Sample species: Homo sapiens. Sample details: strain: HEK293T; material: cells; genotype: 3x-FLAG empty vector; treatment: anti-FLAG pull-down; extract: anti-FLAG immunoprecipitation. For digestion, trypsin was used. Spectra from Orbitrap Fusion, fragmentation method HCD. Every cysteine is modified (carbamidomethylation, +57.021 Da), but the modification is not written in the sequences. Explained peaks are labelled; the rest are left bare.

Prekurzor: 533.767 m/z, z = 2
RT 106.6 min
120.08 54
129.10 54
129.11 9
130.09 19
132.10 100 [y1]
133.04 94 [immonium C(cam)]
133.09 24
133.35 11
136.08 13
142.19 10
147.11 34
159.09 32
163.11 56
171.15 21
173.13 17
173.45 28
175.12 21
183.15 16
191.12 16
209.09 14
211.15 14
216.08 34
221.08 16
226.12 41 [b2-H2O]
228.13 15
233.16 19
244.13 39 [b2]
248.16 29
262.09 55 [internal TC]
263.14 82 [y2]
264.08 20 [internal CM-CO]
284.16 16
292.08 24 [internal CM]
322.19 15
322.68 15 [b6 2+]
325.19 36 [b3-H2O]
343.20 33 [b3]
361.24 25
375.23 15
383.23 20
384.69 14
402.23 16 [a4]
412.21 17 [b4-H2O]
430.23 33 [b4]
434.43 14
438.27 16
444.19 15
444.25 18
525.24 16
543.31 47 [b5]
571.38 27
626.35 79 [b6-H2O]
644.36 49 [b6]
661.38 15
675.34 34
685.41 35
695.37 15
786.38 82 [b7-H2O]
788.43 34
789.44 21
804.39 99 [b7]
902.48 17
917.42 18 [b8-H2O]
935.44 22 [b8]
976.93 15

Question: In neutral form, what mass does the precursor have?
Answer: Evaluating 2 × (m/z − 1.00728) gives 1065.519 Da.

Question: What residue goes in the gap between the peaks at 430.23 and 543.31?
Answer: The residue matching the gap of 113.08 is leucine or isoleucine (L/I), residue mass 113.08.

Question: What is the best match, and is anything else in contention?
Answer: DKVSLTCMI
Posterior probability: 99%